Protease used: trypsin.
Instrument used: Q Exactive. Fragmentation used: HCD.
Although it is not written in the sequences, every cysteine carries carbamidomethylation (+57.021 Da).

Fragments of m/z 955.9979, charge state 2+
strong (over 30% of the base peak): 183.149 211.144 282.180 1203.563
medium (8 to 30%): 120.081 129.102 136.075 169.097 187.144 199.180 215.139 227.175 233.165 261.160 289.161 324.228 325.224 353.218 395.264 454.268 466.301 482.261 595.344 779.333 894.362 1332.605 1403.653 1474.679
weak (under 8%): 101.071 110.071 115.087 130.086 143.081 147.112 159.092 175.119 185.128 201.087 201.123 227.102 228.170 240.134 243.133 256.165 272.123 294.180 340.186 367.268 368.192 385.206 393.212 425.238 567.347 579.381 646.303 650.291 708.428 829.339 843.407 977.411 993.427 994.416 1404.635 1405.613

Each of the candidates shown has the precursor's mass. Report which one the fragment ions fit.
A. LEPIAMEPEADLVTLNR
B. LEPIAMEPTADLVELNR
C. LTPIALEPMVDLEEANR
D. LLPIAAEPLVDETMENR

D. Matched b and y ion counts: 4 for A, 4 for B, 3 for C and 14 for D.

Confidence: very strong, 99%
Fragment ions:
175.119: y1
199.180: a2
227.175: b2
256.165: int(IAA)
272.123: int(AAE)
282.180: int(PIA)
289.161: y2
324.228: b3
340.186: int(EPL)
353.218: int(PIAA)
385.206: int(IAAE)
395.264: int(LPIA)
425.238: int(PLVD)
482.261: int(PIAAE)
579.381: b6
650.291: y5
708.428: b7
779.333: y6
894.362: y7
993.427: y8
1203.563: y10
1332.605: y11
1403.653: y12
1474.679: y13